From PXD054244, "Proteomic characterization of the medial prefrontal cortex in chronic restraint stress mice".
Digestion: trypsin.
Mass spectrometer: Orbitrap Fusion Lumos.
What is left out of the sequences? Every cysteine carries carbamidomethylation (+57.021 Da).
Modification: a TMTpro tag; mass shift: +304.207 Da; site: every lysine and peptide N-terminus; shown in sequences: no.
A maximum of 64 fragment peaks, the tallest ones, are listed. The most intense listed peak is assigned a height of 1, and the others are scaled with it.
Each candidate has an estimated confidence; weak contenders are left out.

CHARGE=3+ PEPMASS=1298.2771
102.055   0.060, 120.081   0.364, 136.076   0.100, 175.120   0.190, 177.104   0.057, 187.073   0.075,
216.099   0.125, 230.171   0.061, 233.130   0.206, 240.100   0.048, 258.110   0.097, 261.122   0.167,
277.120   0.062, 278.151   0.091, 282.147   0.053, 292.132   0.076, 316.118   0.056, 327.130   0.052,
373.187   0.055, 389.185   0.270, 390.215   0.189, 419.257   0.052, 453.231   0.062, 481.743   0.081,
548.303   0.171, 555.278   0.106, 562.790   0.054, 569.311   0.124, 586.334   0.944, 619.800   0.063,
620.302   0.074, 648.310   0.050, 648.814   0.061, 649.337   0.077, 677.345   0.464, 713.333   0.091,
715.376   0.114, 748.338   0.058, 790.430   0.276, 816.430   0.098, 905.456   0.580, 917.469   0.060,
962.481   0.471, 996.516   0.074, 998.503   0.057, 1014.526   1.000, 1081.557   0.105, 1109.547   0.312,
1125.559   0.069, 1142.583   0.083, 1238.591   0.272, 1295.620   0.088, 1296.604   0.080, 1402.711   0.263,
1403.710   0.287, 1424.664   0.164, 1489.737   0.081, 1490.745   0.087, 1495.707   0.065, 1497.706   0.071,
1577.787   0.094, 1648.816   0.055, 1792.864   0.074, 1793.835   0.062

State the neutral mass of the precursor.
Mass (neutral) 3891.809 Da, computed as (m/z − 1.00728) × 3.

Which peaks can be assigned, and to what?
imm E 102.055, imm F 120.081, imm Y 136.076, y1 175.120, int. GE 187.073, int. SQ 216.099, int. GEA-H2O 240.100, int. GEA 258.110, int. FE 277.120, int. YQ 292.132, int. GEE 316.118, y3-NH3 373.187, int. PYQ 389.185, y3 390.215, b2 419.257, b3 548.303, y10-H2O^2+ 562.790, y5-NH3 569.311, y5 586.334, b4 677.345, y6 715.376, b5 790.430, y7 816.430, b6 905.456, y8 917.469, b7 962.481, y9-H2O 996.516, y9 1014.526, a8 1081.557, b8 1109.547, y10-NH3 1125.559, y10 1142.583, b9 1238.591, b10 1295.620, y12 1402.711, y12 iso1 1403.710, b11 1424.664, y13 1489.737, y13 iso1 1490.745, b12 1495.707

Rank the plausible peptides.
1. GGEELDGFEGEASSTSMISGASSPYQPTTEPVSQR, 0.99